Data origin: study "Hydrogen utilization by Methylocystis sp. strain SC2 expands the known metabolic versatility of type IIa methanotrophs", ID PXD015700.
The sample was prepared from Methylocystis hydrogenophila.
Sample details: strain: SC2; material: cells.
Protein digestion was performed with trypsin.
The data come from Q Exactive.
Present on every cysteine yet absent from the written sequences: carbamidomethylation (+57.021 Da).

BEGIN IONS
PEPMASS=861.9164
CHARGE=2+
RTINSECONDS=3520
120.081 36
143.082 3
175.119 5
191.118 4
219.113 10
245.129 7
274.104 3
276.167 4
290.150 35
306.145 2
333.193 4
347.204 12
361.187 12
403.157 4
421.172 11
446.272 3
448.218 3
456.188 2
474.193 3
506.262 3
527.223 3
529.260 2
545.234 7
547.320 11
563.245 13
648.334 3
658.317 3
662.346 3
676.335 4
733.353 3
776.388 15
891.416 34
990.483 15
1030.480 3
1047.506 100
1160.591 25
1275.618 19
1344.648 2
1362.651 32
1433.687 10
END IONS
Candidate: AAFASDIGVDNDTVATR
Confidence in the match: almost certain
Calculated mass: 1721.8220 Da
Mass error: -2.2 ppm
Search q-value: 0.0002
Precursor neutral mass: 1721.818 Da
Annotation: imm F = 120.08, b2+ = 143.08, y1+ = 175.12, int. AF-CO = 191.12, int. AF = 219.11, int. ASD = 274.10, y2+ = 276.17, b3+ = 290.15, int. FAS = 306.15, a4+ = 333.19, y3+ = 347.20, b4+ = 361.19, int. FASD = 421.17, y4+ = 446.27, b5+ = 448.22, b6-H2O+ = 545.23, y5+ = 547.32, b6+ = 563.25, a7+ = 648.33, b7-H2O+ = 658.32, y6+ = 662.35, b7+ = 676.34, b8+ = 733.35, y7+ = 776.39, y8+ = 891.42, y9+ = 990.48, y10-NH3+ = 1030.48, y10+ = 1047.51, y11+ = 1160.59, y12+ = 1275.62, y13-H2O+ = 1344.65, y13+ = 1362.65, y14+ = 1433.69